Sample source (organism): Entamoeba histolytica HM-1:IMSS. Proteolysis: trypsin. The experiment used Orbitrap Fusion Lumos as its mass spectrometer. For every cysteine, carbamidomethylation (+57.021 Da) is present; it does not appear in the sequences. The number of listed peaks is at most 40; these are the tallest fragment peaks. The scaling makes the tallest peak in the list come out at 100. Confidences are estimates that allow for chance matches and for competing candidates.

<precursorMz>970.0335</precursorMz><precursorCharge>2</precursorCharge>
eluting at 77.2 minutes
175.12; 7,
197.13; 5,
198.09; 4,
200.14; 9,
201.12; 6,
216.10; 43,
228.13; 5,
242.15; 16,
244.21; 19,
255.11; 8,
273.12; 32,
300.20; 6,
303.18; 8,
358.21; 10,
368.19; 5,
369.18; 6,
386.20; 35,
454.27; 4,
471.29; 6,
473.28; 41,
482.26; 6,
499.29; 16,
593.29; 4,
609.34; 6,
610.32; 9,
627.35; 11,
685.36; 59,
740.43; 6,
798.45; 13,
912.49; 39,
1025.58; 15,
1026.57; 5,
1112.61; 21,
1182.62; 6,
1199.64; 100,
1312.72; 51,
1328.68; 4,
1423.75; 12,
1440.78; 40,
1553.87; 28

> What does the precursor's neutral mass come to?
1938.052 Da [(m/z − 1.00728) × 2].

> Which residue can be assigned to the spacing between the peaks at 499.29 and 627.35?
The residue mass of glutamine (Q) is 128.06, which matches the gap of 128.06.

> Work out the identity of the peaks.
175.12: y(1)+, 198.09: b(2)-H2O+, 200.14: IN-CO internal, 201.12: IS internal, 216.10: b(2)+, 228.13: IN internal, 242.15: LQ internal, 255.11: b(3)-H2O+, 273.12: b(3)+, 303.18: y(2)+, 358.21: a(4)+, 368.19: b(4)-H2O+, 369.18: b(4)-NH3+, 386.20: b(4)+, 471.29: a(5)+, 473.28: y(4)+, 482.26: b(5)-NH3+, 499.29: b(5)+, 609.34: b(6)-H2O+, 610.32: b(6)-NH3+, 627.35: b(6)+, 685.36: y(6)+, 740.43: b(7)+, 798.45: y(7)+, 912.49: y(8)+, 1025.58: y(9)+, 1112.61: y(10)+, 1182.62: y(11)-NH3+, 1199.64: y(11)+, 1312.72: y(12)+, 1423.75: y(13)-NH3+, 1440.78: y(13)+, 1553.87: y(14)+

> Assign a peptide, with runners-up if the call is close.
NTGLLQISSINLPDGIQR - 0.99

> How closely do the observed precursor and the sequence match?
The theoretical value, m/z 970.0340, yields a relative error of -0.5 ppm.

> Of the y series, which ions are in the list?
y1, y2, y4, y6, y7, y8, y9, y10, y11, y12, y13 and y14.

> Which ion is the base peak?
The peak at m/z 1199.64 is the ion y(11)+, which here means the last 11 residues (SSINLPDGIQR), charge 1+.